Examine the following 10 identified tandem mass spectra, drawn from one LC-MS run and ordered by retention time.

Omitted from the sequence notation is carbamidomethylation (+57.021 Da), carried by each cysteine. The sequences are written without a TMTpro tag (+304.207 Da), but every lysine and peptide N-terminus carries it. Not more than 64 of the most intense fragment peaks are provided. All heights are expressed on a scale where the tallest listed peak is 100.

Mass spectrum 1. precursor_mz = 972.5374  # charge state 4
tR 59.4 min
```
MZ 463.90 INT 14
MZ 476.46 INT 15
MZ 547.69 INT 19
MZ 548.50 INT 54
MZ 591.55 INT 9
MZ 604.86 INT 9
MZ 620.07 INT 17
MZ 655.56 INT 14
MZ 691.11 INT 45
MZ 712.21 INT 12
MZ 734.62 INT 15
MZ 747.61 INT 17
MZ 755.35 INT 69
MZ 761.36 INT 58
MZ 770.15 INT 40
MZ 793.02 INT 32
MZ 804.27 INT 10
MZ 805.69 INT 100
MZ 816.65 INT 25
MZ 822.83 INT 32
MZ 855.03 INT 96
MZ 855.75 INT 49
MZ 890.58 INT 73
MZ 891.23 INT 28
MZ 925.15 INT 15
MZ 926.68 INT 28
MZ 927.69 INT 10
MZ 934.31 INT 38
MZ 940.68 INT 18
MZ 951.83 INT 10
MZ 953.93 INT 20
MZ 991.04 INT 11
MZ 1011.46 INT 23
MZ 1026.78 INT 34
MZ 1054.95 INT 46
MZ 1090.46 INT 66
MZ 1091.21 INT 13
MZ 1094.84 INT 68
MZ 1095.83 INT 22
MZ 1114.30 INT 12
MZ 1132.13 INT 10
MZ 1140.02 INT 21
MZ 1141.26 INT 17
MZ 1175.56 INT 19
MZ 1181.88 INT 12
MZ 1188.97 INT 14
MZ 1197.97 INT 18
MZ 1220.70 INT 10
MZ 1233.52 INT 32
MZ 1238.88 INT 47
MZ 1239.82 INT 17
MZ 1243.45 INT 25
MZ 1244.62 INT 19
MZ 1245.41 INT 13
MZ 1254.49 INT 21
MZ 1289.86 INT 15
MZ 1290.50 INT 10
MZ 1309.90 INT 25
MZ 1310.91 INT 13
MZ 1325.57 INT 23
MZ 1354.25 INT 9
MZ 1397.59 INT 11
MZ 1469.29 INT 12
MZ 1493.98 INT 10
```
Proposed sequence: KVDEGAGDSAAVASGGAQTLALAGSPAPSGHPK (99%)
Elemental formula: C149[13C]21H279N41[15N]6O55 | Observed mass: 3886.120 Da
Fragment matches: 463.90 (y6++), 476.46 (b3++), 548.50 (y2), 591.55 (y9++), 620.07 (y10++), 655.56 (y11++ or y18+++), 691.11 (b8++), 712.21 (y12++), 734.62 (b9++), 747.61 (y13++), 770.15 (b10++), 804.27 (y14++), 805.69 (b11++), 890.58 (b13++), 926.68 (y6), 927.69 (y6 13C), 934.31 (b14++), 951.83 (b3), 991.04 (b16++), 1011.46 (y19++), 1026.78 (b17++), 1054.95 (y20++), 1090.46 (y21++), 1094.84 (y8), 1095.83 (y8 13C), 1140.02 (y22++), 1175.56 (y23++), 1181.88 (y9), 1188.97 (b20-H2O++), 1197.97 (b20++), 1233.52 (b21++), 1238.88 (y10), 1239.82 (y10 13C), 1254.49 (y25++), 1289.86 (b22++), 1309.90 (y11), 1310.91 (y11 13C), 1325.57 (b23++), 1397.59 (b25++), 1493.98 (y13)

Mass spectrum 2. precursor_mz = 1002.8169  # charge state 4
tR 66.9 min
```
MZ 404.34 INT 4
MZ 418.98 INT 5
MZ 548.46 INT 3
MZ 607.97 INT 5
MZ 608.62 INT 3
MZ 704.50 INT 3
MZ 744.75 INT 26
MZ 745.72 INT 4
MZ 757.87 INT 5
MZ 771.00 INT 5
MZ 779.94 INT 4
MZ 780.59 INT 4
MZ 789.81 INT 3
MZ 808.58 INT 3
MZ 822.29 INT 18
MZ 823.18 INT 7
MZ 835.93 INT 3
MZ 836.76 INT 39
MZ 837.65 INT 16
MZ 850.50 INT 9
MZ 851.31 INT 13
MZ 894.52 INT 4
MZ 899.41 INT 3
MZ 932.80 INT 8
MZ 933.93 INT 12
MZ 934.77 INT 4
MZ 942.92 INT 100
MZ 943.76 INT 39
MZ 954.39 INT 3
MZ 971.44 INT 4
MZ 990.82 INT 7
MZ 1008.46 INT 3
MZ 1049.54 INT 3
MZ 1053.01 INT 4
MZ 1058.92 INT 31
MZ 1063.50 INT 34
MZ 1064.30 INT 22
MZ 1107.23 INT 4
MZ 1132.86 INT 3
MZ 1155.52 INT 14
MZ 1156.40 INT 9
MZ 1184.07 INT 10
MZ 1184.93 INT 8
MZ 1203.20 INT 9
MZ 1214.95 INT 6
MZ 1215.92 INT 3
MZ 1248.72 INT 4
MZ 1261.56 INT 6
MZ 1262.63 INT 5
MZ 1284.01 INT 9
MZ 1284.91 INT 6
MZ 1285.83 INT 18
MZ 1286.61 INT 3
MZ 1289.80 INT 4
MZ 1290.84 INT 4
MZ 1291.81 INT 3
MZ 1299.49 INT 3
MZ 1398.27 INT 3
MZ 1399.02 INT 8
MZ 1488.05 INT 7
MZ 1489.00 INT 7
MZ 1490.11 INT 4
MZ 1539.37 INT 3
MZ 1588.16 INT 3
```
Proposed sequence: VKPPPSPTTEGPSLQPDLAPEEAAGTQRPK (99%)
Elemental formula: C159[13C]21H294N40[15N]6O55 | Observed mass: 4007.238 Da
Fragment matches: 404.34 (b1), 418.98 (b2++), 548.46 (y2), 744.75 (y11++), 822.29 (b10++), 836.76 (b2), 837.65 (b2 13C), 850.50 (b11++), 899.41 (b12++), 942.92 (y15++ or b13++), 990.82 (y6), 1063.50 (b15++ or y17++), 1132.86 (y8), 1155.52 (y19++), 1184.07 (y20++), 1214.95 (b6), 1215.92 (b6 13C), 1261.56 (b19++), 1284.01 (a7), 1488.05 (y11), 1489.00 (y11 13C)

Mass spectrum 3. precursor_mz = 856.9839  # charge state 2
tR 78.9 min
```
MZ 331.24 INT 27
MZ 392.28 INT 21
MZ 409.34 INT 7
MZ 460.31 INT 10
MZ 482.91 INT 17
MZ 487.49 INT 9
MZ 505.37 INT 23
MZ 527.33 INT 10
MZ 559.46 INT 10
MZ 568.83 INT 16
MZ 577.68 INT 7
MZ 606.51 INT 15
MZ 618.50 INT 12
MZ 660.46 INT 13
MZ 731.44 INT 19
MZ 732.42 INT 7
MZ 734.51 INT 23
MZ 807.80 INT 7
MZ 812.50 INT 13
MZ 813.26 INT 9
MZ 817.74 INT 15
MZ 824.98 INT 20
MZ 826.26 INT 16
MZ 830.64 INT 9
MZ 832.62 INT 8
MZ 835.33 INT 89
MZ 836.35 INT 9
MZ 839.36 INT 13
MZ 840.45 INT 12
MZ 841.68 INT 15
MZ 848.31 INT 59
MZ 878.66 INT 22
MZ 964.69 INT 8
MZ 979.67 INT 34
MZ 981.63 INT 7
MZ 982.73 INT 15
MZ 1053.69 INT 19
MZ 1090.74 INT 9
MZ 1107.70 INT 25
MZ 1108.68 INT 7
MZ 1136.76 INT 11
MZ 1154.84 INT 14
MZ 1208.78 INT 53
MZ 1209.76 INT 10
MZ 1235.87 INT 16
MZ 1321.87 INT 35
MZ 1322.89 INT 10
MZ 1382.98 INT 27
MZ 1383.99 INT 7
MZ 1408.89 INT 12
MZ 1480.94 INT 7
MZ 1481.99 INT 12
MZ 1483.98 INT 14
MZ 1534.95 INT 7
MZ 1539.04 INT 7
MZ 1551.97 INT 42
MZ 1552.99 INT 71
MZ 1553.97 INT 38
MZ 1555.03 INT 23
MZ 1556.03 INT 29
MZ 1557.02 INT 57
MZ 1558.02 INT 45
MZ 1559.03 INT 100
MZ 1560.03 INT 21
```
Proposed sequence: SLTQTFATVEVGR (99%)
Elemental formula: C69[13C]7H126N18[15N]2O24 | Observed mass: 1711.953 Da
Fragment matches: 331.24 (y3), 392.28 (b1), 460.31 (y4), 487.49 (b2-H2O), 505.37 (b2), 559.46 (y5), 606.51 (b3), 660.46 (y6), 731.44 (y7), 732.42 (y7 13C), 734.51 (b4), 807.80 (a5), 817.74 (b5-H2O), 835.33 (b5), 836.35 (b5 13C), 848.31 (p-H2O++), 878.66 (y8), 964.69 (b6-H2O), 979.67 (y9), 982.73 (b6), 1053.69 (b7), 1090.74 (y10-NH3), 1107.70 (y10), 1108.68 (y10 13C), 1136.76 (b8-H2O), 1154.84 (b8), 1208.78 (y11), 1209.76 (y11 13C), 1235.87 (b9-H2O), 1321.87 (y12), 1322.89 (y12 13C), 1382.98 (b10), 1383.99 (b10 13C), 1481.99 (b11), 1539.04 (b12)

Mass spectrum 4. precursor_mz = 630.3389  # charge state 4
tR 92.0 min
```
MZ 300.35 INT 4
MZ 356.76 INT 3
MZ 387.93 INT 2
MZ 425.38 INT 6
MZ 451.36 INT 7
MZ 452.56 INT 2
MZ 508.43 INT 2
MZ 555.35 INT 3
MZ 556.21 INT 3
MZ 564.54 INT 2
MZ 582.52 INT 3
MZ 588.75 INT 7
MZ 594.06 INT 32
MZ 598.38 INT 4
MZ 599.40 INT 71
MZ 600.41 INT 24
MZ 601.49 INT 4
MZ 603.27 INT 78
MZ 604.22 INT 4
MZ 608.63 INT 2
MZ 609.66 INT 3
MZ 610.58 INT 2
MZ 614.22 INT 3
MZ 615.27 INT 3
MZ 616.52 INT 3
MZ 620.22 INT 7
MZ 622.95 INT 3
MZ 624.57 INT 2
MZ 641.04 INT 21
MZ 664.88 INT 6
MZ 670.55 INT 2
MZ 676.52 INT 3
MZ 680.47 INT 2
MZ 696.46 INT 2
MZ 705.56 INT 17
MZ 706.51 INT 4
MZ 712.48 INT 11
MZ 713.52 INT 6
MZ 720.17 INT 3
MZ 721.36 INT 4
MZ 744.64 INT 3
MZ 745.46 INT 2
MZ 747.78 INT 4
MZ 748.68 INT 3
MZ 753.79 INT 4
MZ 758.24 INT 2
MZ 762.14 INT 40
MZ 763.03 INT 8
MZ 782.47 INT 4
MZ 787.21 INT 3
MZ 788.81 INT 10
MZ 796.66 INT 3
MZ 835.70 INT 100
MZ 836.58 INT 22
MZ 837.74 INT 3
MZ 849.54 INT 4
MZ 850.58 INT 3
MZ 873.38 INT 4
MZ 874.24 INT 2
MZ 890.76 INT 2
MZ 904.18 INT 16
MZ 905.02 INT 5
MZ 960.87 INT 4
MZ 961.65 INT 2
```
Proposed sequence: ALREPYMDEIFHLPQAQR (90%)
Elemental formula: C107[13C]7H177N29[15N]2O31S | Observed mass: 2517.326 Da
Fragment matches: 599.40 (y5), 600.41 (y5 13C), 603.27 (b12+++), 641.04 (b8++ or b13+++), 705.56 (b9++), 712.48 (y6), 713.52 (y6 13C), 762.14 (b10++), 835.70 (b11++), 849.54 (y7), 904.18 (b12++)

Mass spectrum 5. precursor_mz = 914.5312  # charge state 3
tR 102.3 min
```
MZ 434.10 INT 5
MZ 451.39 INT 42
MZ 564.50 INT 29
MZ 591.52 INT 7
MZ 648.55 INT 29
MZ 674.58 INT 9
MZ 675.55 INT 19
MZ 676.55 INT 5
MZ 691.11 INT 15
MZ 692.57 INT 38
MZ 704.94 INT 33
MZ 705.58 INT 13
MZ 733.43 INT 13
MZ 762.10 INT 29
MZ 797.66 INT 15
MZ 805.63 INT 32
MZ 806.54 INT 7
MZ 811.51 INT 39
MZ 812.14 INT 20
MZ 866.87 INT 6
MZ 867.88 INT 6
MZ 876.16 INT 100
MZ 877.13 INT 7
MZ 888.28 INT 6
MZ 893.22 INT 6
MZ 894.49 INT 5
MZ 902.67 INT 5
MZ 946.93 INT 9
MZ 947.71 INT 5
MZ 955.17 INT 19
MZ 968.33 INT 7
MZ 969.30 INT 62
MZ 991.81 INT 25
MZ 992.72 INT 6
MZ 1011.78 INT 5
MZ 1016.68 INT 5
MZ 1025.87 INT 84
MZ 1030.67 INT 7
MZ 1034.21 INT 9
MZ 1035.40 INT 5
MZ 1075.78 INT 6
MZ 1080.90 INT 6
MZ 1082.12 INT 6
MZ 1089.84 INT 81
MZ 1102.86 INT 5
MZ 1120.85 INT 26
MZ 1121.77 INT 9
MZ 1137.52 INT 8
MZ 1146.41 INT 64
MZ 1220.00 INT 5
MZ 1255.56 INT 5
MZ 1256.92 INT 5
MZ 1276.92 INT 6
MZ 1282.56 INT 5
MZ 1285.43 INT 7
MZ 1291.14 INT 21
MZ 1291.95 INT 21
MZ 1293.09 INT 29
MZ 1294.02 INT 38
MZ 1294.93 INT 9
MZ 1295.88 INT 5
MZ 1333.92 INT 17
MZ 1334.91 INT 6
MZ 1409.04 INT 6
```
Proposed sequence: KEGEENIGGVEWLQIK (99%)
Elemental formula: C105[13C]21H204N24[15N]6O36 | Observed mass: 2740.572 Da
Fragment matches: 451.39 (y1), 564.50 (y2), 591.52 (b5++), 648.55 (b6++), 674.58 (y3-H2O), 675.55 (y3-NH3), 676.55 (y3-NH3 13C), 692.57 (y3), 704.94 (b7++), 733.43 (b8++), 762.10 (b9++), 805.63 (y4), 806.54 (y4 13C), 811.51 (b10++), 876.16 (b11++), 969.30 (b12++), 991.81 (y5), 992.72 (y5 13C), 1016.68 (b13-H2O++), 1025.87 (b13++), 1089.84 (b14++), 1120.85 (y6), 1121.77 (y6 13C), 1146.41 (b15++), 1276.92 (y8), 1333.92 (y9), 1334.91 (y9 13C)

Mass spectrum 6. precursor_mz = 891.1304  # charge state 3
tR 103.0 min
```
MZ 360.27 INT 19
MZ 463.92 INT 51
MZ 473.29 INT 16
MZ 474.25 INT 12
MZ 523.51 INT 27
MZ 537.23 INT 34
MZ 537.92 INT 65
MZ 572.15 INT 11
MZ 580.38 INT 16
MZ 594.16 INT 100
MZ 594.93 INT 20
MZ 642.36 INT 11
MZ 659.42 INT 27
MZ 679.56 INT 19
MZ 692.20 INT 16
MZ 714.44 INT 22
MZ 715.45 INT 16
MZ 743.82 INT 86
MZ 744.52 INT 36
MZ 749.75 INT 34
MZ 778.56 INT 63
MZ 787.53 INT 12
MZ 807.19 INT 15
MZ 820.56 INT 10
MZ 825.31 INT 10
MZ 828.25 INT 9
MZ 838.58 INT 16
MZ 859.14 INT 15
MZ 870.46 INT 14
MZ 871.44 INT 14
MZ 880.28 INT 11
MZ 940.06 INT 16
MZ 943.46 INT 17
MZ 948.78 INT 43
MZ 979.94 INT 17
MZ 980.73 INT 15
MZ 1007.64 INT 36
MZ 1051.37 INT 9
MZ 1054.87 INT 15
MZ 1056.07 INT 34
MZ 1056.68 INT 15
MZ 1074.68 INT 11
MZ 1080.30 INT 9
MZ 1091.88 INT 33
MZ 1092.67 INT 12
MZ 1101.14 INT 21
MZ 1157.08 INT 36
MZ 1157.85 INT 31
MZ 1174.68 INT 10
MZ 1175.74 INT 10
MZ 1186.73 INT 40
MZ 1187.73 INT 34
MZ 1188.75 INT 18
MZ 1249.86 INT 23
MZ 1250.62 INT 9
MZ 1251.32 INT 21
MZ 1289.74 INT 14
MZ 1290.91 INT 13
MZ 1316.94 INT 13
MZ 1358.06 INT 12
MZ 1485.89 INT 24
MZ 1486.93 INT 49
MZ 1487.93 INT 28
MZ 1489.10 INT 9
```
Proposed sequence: AHSNPDFLPVDNCLQSVLGQR (99%)
Elemental formula: C109[13C]7H184N32[15N]2O36S | Observed mass: 2670.369 Da
Fragment matches: 360.27 (y3), 463.92 (b6++), 473.29 (y4), 537.23 (b7++), 594.16 (b8++), 642.36 (b9++ or y6-NH3), 659.42 (y6), 692.20 (b10++), 714.44 (b4), 743.82 (y13++), 749.75 (b11++), 787.53 (y7), 943.46 (b14++), 979.94 (y17++), 1080.30 (y19++), 1157.08 (b18++), 1174.68 (y10), 1186.73 (b8), 1187.73 (b8 13C), 1289.74 (y11), 1290.91 (y11 13C), 1485.89 (y13)

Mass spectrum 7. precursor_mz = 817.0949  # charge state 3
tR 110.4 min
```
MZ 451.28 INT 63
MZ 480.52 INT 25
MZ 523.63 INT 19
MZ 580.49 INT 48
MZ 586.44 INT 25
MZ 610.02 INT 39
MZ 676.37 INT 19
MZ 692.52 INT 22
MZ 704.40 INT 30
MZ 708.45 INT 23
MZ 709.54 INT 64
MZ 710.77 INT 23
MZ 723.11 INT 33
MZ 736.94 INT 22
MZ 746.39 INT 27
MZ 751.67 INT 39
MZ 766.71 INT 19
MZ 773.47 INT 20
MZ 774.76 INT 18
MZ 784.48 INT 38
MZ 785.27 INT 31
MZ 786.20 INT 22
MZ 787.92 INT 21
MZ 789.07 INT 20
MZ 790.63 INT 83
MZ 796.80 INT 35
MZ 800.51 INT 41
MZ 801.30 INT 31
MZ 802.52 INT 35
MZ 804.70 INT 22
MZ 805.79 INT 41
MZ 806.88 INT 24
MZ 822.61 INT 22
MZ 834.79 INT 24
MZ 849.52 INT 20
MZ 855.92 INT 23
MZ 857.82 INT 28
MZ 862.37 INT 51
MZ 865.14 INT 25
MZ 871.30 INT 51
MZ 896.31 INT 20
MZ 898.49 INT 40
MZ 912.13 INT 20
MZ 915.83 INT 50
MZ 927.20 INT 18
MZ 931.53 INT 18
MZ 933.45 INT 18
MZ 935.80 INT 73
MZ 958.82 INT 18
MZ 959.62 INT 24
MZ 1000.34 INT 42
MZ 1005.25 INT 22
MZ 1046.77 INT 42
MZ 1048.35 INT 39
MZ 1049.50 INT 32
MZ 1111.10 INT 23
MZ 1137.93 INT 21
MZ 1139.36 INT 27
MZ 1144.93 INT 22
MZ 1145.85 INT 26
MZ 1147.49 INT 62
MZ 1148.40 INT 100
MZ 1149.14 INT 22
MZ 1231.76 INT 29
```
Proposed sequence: SEVMFFADATSHLEEK (99%)
Elemental formula: C97[13C]14H171N21[15N]4O34S | Observed mass: 2448.263 Da
Fragment matches: 451.28 (y1), 480.52 (y5++), 580.49 (y2), 610.02 (y8++), 692.52 (y3-NH3), 709.54 (y3), 751.67 (b4), 822.61 (y4), 871.30 (b13++), 898.49 (b5), 915.83 (y13++), 935.80 (b14++), 959.62 (y5), 1000.34 (b15++), 1046.77 (y6), 1147.49 (y7), 1231.76 (b8)

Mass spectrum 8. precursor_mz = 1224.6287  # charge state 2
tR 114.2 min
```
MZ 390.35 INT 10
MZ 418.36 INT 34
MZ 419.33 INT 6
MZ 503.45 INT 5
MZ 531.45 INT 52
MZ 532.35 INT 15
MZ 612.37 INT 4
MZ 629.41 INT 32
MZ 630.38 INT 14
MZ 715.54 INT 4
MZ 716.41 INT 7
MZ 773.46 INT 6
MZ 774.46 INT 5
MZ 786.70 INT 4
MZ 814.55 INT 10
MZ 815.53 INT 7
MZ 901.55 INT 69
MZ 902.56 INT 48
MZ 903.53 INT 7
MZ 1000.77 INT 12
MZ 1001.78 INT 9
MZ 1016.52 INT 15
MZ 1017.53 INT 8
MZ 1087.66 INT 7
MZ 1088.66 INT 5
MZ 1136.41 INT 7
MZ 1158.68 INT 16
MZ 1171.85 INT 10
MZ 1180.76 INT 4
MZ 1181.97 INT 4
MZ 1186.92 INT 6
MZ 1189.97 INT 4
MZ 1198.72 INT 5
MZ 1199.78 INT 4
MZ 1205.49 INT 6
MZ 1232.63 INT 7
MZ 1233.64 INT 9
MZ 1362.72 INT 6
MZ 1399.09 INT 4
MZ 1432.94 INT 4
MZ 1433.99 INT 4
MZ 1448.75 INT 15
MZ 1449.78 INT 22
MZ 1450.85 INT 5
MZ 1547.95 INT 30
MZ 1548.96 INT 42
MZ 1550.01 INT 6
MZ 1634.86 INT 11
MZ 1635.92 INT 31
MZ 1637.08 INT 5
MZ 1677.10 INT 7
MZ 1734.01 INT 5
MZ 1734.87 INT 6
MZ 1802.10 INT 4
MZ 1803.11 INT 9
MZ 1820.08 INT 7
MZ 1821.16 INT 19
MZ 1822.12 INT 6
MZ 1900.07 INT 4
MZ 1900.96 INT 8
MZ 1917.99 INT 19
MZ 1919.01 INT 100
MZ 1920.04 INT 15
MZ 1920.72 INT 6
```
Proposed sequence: LLPSVWSESEDGAGSPPPYR (99%)
Elemental formula: C104[13C]7H167N25[15N]2O35 | Observed mass: 2447.243 Da
Fragment matches: 390.35 (a1), 418.36 (b1), 419.33 (b1 13C), 503.45 (a2), 531.45 (b2), 532.35 (y4), 612.37 (y5-NH3), 629.41 (y5), 630.38 (y5 13C), 715.54 (b4), 716.41 (y6), 773.46 (y7), 786.70 (a5), 814.55 (b5), 901.55 (y9), 902.56 (y9 13C), 1000.77 (b6), 1001.78 (b6 13C), 1016.52 (y10), 1017.53 (y10 13C), 1087.66 (b7), 1088.66 (b7 13C), 1198.72 (b8-H2O), 1232.63 (y12), 1432.94 (b10), 1433.99 (b10 13C), 1448.75 (y14), 1547.95 (b11), 1634.86 (y15), 1734.01 (y16), 1734.87 (y16 13C), 1802.10 (b15-H2O), 1820.08 (b15), 1900.96 (y18-NH3), 1917.99 (y18)

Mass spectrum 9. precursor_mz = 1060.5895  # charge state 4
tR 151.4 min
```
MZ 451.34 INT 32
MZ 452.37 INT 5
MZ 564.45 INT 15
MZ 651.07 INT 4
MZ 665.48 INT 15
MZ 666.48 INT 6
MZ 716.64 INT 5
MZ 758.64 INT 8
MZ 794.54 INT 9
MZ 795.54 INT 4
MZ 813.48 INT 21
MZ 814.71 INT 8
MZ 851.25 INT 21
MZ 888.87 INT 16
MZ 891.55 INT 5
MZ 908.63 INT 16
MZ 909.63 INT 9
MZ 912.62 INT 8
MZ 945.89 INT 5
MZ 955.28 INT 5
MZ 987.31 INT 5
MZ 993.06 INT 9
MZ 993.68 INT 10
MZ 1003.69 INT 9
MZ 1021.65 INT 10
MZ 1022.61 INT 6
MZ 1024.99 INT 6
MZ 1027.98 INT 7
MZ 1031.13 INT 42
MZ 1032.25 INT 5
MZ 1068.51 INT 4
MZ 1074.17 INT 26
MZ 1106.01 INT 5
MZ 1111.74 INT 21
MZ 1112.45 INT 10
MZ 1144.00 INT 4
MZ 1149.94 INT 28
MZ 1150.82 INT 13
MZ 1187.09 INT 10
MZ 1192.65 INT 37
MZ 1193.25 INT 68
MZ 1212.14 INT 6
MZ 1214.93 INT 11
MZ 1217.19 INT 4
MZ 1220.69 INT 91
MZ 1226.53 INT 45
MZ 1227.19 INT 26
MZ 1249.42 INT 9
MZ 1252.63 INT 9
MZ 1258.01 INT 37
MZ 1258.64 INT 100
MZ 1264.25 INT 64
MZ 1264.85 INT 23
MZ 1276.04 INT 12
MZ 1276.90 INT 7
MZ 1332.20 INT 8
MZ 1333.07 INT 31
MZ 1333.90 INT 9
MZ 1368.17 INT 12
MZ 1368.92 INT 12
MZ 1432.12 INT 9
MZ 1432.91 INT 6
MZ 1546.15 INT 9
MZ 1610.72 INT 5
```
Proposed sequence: QHNIFLDQMTIDEDKLIAQNLELNETIK (99%)
Elemental formula: C169[13C]21H311N41[15N]6O58S | Observed mass: 4238.329 Da
Fragment matches: 451.34 (y1), 452.37 (y1 13C), 564.45 (y2), 651.07 (b8++), 665.48 (y3), 716.64 (b9++), 794.54 (y4), 795.54 (y4 13C), 813.48 (b15+++), 888.87 (b17+++), 891.55 (y5-NH3), 908.63 (y5), 909.63 (y5 13C), 993.06 (b20+++), 1003.69 (y6-H2O), 1021.65 (y6), 1022.61 (y6 13C), 1192.65 (b25+++), 1276.04 (b16++), 1332.20 (b17++), 1368.17 (b18++), 1432.12 (b19++)

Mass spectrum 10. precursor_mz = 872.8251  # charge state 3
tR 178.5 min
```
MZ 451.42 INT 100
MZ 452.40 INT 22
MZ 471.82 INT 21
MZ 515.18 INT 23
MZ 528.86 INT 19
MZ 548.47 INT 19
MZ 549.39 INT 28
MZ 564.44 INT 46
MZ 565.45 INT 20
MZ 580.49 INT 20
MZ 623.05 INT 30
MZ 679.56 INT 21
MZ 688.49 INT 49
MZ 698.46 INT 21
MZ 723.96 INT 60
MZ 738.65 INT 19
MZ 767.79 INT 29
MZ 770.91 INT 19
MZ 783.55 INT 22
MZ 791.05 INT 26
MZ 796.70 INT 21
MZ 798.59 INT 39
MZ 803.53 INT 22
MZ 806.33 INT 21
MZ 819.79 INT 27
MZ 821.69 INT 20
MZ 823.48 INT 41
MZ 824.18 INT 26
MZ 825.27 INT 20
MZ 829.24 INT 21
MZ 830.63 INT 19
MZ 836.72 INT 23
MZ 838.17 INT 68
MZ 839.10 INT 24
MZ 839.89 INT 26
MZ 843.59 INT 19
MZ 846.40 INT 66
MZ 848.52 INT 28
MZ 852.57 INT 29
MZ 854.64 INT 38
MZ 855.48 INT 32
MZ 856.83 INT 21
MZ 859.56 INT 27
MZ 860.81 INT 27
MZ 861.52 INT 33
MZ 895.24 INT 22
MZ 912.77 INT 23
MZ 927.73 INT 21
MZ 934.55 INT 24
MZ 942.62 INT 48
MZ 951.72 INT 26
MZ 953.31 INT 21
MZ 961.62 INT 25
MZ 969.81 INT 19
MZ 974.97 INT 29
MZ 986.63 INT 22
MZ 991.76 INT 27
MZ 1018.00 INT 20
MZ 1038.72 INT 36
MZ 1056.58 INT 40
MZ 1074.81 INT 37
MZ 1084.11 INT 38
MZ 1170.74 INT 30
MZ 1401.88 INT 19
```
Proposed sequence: NAIQLLASFLANNPFSCK (90%)
Elemental formula: C106[13C]14H192N26[15N]4O32S | Observed mass: 2615.453 Da
Fragment matches: 451.42 (y1), 452.40 (y1 13C), 471.82 (y5++), 528.86 (y6++), 623.05 (b9-H2O++), 679.56 (b10-H2O++), 688.49 (b10++), 698.46 (y3), 723.96 (b11++), 829.24 (b13-H2O++), 830.63 (y12++), 838.17 (b13++), 942.62 (y5), 1056.58 (y6), 1074.81 (b17-H2O++), 1170.74 (y7)

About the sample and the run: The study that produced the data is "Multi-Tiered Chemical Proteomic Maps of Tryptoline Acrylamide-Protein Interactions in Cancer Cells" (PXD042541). The sample is from Homo sapiens. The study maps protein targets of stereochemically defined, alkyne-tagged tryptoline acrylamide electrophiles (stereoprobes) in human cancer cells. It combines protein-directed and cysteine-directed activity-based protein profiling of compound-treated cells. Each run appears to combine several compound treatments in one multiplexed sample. Sample conditions: strain: Ramos; material: cells. Protease: trypsin. Fragmented by CID. Fragment m/z values are accurate only to about 0.5.